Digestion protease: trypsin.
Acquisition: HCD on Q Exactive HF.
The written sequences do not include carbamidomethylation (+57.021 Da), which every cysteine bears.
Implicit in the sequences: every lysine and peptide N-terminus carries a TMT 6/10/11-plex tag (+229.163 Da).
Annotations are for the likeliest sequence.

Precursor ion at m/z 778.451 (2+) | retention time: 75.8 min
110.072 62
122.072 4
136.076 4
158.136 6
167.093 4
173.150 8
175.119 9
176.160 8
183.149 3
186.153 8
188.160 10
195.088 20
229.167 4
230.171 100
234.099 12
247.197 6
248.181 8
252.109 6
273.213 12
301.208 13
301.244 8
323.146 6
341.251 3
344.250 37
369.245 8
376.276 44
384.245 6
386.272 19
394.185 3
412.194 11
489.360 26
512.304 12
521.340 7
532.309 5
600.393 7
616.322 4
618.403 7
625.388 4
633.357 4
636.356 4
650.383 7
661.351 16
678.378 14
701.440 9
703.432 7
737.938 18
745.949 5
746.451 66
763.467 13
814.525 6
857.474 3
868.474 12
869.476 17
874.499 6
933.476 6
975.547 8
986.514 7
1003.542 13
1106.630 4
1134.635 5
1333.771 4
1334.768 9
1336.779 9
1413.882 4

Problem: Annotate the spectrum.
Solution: 230.17 is cleaved tag | 746.45 is p-CH4SO²⁺ | 376.28 is y1 | 489.36 is y2 | 386.27 is b1 | 661.35 is b3-NH3 | 678.38 is b3 | 1003.54 is b6-CH4SO | 701.44 is y4-CH4SO | 521.34 is a2 | 650.38 is a3 | 618.40 is y3 | 600.39 is y3-H2O | 814.53 is y5-CH4SO | 874.50 is b5-CH4SO | 532.31 is b2-NH3 | 1106.63 is y7-CH4SO | 136.08 is immonium Y

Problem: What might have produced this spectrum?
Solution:
- RYEIM(+15.99)EIK [98%]

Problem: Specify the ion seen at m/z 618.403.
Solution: That's y3 at m/z 618.403, in other words the last 3 residues (EIK), charge 1+.